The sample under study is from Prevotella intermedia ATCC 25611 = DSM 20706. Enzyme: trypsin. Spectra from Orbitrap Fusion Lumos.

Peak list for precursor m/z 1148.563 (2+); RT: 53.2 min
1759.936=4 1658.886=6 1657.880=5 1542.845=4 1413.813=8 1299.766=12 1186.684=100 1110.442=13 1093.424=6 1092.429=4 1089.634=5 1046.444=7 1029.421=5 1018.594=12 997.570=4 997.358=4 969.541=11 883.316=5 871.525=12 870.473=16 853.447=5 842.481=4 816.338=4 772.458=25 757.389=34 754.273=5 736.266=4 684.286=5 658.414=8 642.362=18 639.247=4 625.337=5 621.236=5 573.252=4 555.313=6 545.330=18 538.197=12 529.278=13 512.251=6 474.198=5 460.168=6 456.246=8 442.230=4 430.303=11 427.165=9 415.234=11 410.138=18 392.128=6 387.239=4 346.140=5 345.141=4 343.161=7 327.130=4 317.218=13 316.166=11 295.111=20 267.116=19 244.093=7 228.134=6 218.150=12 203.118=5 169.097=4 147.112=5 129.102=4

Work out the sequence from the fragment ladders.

The precursor sits at m/z 1148.563 with charge 2+, so the neutral mass is 2295.111 Da.

y ions, from the C-terminus, starting at water plus a proton (19.018):
y1 147.112: +128.094 = K
y2 218.150: +71.038 = A
y3 317.218: +99.068 = V
y4 430.303: +113.085 = L/I
y5 545.330: +115.027 = D
y6 658.414: +113.084 = L/I
y7 772.458: +114.044 = N
y8 871.525: +99.067 = V
y9 1018.594: +147.069 = F
y10 1089.634: +71.040 = A
y11 1186.684: +97.050 = P
y12 1299.766: +113.082 = L/I
y13 1413.813: +114.047 = N
y14 1542.845: +129.032 = E
y15 1657.880: +115.035 = D
Last y -> MH+ (whole peptide): 638.24 = a stretch that the mass alone does not identify

We read the b series from the N-terminus, starting from a proton (1.007):
b2 295.111: +294.104 = a gap, perhaps F + M(+15.99), or M + Y
b3 410.138: +115.027 = D
b4 538.197: +128.059 = Q
b5 639.247: +101.050 = T
b6 754.273: +115.026 = D
b7 883.316: +129.043 = E
b8 997.358: +114.042 = N
b9 1110.442: +113.084 = L/I

From these steps alone: [294.104]DQTDENLPAFVNLDLVAK. I and L are not distinguished.

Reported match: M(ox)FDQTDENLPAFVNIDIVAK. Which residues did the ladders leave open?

M(ox)F weighs 294.104, for the gap of 294.104.
Calculated mass 2295.109 Da; observed 2295.111 Da.

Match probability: 99%
Fragment assignments: y1-H2O 129.102, y1 147.112, internal-PA 169.097, y2 218.150, internal-NL 228.134, internal-DQ 244.093, a2 267.116, b2 295.111, internal-PAF 316.166, y3 317.218, internal-DQT-H2O 327.130, internal-NID 343.161, internal-DQT 345.141, b3-CH4SO 346.140, b3-H2O 392.128, b3 410.138, internal-PAFV 415.234, y4 430.303, internal-VNID 442.230, internal-NIDI 456.246, internal-DQTD 460.168, b4-CH4SO 474.198, internal-PAFVN 529.278, b4 538.197, y5 545.330, b5-H2O 621.236, b5 639.247, internal-PAFVNI 642.362, y6 658.414, b6-H2O 736.266, b6 754.273, y7 772.458, y8 871.525, b7 883.316, b8 997.358, y9 1018.594, b9-CH4SO 1046.444, y10 1089.634, b9-H2O 1092.429, b9-NH3 1093.424, b9 1110.442, y11 1186.684, y12 1299.766, y13 1413.813, y14 1542.845, y15 1657.880, y15 iso1 1658.886